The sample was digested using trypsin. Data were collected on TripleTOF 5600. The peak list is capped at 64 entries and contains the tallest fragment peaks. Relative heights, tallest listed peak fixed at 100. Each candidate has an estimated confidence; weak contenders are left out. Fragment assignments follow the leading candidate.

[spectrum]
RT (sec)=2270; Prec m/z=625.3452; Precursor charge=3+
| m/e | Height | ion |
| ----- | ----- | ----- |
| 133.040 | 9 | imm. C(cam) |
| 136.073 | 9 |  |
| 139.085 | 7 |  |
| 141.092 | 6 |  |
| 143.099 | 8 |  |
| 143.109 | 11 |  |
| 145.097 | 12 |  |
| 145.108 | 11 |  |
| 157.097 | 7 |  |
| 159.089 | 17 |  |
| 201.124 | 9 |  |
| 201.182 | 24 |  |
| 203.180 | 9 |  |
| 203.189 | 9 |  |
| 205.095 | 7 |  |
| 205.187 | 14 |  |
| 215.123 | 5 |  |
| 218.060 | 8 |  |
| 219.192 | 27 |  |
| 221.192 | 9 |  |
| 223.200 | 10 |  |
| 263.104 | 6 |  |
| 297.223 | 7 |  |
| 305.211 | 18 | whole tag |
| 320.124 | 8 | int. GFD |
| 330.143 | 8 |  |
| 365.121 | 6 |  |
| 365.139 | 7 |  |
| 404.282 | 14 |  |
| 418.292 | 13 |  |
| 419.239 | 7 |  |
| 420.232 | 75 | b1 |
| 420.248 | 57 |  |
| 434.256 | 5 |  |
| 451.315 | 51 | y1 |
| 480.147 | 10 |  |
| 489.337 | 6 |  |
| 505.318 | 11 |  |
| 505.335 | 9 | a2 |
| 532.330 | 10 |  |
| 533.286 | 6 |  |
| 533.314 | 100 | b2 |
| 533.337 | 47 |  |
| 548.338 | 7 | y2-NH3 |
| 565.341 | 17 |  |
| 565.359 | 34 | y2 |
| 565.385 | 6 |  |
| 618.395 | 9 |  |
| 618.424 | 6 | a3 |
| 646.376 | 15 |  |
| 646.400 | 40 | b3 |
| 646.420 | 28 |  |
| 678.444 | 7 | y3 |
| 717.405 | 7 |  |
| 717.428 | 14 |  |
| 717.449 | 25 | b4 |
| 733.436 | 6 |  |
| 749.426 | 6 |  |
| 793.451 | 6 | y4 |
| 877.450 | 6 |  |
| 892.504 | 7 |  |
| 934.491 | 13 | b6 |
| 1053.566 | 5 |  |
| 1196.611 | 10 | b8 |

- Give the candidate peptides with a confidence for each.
  1) [+304.2054]-DIIAC[+57.0215]GFDINK[+304.2054] (confidence 99%)

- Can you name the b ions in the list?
  b1, b2, b3, b4, b6 and b8.